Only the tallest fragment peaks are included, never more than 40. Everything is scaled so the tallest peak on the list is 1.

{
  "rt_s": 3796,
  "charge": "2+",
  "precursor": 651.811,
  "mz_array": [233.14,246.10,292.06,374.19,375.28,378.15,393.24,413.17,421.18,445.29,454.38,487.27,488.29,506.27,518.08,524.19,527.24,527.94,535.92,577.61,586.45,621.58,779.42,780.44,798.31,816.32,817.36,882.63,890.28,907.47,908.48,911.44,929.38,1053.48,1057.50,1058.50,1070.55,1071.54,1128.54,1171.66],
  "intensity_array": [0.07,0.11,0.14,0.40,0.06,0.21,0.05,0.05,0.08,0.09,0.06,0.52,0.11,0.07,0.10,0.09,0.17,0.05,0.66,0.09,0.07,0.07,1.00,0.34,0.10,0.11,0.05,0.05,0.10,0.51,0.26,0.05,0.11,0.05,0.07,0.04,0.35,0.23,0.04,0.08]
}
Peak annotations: b2 at 233.14, y2 at 246.10, y3 at 374.19, y3 isotope at 375.28, b3-H2O at 378.15, y7-H2O++ at 445.29, y7++ at 454.38, y4 at 487.27, y4 isotope at 488.29, b4-H2O at 506.27, b4 at 524.19, y8++ at 535.92, y9++ at 586.45, y6 at 779.42, y6 isotope at 780.44, b6-H2O at 798.31, b6 at 816.32, b6 isotope at 817.36, y7 at 907.47, y7 isotope at 908.48, b7-H2O at 911.44, b7 at 929.38, y8-NH3 at 1053.48, b8 at 1057.50, b8 isotope at 1058.50, y8 at 1070.55, y8 isotope at 1071.54, b9 at 1128.54, y9 at 1171.66
Putative peptide: MTYQEYLQAR 0.99
Molecular formula: C57H87N15O18S | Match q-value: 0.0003 | Protein: Phosphate acetyltransferase (pta, Q600E9) | Position in protein: 1-10 | Taxon: Mesomycoplasma hyopneumoniae | Observed mass: 1301.607 Da

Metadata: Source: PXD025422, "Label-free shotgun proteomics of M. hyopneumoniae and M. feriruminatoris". The study's record names Mesomycoplasma hyopneumoniae 232 and Mycoplasma feriruminatoris. Conditions of this sample: strain: 232; material: cells; medium: Hayflick medium without glucose with 0.5% sodium pyruvate; time: 48 h growth. Proteins were cut into peptides with trypsin. These are CID spectra acquired on LTQ Orbitrap Velos. Fragments were measured at unit resolution, so match them within 0.5 m/z.